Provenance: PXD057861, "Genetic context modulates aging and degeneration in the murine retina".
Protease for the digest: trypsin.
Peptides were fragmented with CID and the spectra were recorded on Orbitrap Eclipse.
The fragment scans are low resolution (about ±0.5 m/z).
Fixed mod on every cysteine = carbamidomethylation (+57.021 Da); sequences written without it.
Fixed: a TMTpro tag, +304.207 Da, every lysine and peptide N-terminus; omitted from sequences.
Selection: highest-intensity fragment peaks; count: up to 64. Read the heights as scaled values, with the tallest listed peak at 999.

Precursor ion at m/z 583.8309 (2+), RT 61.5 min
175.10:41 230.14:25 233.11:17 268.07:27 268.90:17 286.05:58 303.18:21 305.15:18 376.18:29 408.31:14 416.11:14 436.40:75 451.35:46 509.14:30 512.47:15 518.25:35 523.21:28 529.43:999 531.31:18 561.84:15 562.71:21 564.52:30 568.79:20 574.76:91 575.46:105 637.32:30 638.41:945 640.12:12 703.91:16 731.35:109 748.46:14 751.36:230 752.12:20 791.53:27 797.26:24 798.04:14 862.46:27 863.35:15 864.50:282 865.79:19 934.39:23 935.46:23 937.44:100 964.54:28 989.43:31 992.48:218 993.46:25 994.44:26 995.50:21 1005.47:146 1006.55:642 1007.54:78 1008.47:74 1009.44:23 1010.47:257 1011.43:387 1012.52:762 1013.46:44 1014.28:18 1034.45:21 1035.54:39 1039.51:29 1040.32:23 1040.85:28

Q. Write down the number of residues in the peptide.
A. Number of residues: 7.

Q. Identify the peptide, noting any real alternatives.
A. MSDIIQR [99%]

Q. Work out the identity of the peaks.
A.
y1	175.10
y2	303.18
y4	529.43
y6	731.35
b1	436.40
b2	523.21
b3	638.41
b4	751.36
b5	864.50
b6	992.48
a6	964.54
precursor-H2O++	574.76
b6 isotope	993.46

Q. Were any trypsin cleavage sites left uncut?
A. None present.